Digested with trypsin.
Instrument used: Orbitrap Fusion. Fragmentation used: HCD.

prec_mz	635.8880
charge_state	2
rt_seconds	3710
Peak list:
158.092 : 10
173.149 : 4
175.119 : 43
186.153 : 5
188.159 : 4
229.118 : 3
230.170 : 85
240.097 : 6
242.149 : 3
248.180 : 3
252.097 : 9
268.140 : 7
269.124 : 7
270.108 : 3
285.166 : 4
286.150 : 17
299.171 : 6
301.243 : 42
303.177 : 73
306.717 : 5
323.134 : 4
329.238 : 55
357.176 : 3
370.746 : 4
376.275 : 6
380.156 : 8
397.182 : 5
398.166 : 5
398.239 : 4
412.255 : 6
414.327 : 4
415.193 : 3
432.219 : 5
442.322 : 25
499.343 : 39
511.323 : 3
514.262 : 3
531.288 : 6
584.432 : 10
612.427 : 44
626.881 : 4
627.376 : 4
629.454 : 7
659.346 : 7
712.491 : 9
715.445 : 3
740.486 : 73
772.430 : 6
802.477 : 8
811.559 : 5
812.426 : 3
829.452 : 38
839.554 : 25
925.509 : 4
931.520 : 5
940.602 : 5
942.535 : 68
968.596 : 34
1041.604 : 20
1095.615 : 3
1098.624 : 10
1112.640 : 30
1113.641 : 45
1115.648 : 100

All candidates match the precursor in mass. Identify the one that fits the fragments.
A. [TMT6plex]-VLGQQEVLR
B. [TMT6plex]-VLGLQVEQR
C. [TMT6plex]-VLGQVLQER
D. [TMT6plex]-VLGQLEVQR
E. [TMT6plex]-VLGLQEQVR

Selected: B, [TMT6plex]-VLGLQVEQR.

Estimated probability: 0.99
Annotated peaks:
- y1, 175.119
- y2, 303.177
- y3, 432.219
- y4, 531.288
- y5, 659.346
- y6, 772.430
- y7, 829.452
- y8, 942.535
- b1, 329.238
- b2, 442.322
- b3, 499.343
- b4, 612.427
- b5, 740.486
- b6, 839.554
- b7, 968.596
- y1-17, 158.092
- y2-18, 285.166
- y2-17, 286.150
- y3-17, 415.193
- y4-17, 514.262
- y7-17, 812.426
- y8-17, 925.509
- a1, 301.243
- a2, 414.327
- a4, 584.432
- a5, 712.491
- a6, 811.559
- a7, 940.602
- precursor-18(2+), 626.881
- precursor-17(2+), 627.376
- int VE, 229.118
- int LQ, 242.149
- int GLQ, 299.171
- int QVE, 357.176
- int GLQV, 398.239
- int LGLQ, 412.255
- cleaved tag, 230.170